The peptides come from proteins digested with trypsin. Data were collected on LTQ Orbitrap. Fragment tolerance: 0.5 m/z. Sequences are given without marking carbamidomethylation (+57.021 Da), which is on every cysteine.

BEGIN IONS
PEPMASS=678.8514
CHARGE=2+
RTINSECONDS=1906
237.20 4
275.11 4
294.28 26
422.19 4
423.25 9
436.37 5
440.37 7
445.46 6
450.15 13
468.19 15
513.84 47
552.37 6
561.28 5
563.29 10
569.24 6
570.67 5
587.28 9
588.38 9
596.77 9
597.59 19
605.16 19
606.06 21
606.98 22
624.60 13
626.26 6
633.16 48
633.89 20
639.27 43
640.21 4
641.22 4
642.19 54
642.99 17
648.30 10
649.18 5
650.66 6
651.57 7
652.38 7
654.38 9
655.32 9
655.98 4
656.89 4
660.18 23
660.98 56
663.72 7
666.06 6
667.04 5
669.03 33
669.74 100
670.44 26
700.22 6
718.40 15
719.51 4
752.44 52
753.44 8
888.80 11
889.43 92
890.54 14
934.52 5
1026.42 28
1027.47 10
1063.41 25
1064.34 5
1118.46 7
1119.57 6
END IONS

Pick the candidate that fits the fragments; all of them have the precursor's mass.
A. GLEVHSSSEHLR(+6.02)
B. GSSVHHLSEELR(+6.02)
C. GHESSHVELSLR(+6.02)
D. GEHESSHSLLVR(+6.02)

B, namely GSSVHHLSEELR(+6.02). Number of matched b and y ions: 4 for A, 18 for B, 4 for C and 2 for D.

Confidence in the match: near certain
Assignments:
y2	294.28
y3	423.25
a5	440.37
y7++	445.46
b5-H2O	450.15
b5	468.19
y8++	513.84
y4	552.37
y9++	563.29
b6-H2O	587.28
b6	605.16
y10++	606.98
y5	639.27
y5 M+1	640.21
precursor-H2O++	669.74
b7-H2O	700.22
b7	718.40
b7 M+1	719.51
y6	752.44
y6 M+1	753.44
y7	889.43
y7 M+1	890.54
b9	934.52
y8	1026.42
y8 M+1	1027.47
b10	1063.41
b10 M+1	1064.34